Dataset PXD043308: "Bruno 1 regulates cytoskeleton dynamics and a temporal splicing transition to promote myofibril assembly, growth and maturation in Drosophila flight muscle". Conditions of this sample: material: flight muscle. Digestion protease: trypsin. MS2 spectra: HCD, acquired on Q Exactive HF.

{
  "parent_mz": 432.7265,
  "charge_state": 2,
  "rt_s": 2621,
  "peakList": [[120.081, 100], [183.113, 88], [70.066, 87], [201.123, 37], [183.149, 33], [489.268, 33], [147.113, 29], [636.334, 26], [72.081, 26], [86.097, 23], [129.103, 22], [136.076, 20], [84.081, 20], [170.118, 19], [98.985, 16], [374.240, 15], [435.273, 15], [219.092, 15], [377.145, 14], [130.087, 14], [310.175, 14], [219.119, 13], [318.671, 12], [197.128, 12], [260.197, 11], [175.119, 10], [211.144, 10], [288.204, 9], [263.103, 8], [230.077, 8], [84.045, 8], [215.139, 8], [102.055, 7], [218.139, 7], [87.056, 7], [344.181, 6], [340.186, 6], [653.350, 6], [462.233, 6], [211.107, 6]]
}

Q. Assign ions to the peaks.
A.
147.113	y1
260.197	y2
374.240	y3
489.268	y4
636.334	y5
318.671	y5^2
129.103	y1-H2O
130.087	y1-NH3
211.107	b2-H2O
102.055	a1
201.123	a2
230.077	DN internal
263.103	FD internal
377.145	FDN internal
72.081	Imm-V
84.045	Imm-E-H2O
84.081	Imm-K-NH3
86.097	Imm-L/I
87.056	Imm-N
120.081	Imm-F

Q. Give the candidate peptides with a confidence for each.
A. EVFDNLK
Match confidence: 0.99

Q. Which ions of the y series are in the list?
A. y1, y2, y3, y4 and y5.

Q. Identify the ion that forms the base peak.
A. You are looking at Imm-F at m/z 120.081, which corresponds to the immonium ion of phenylalanine.

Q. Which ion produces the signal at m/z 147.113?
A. m/z 147.113 = y1; the last residue (K), charge 1+.

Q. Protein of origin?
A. Arginine kinase 1 (Argk1, P48610), residues 33 to 39 (other genes whose proteins hold it: 1).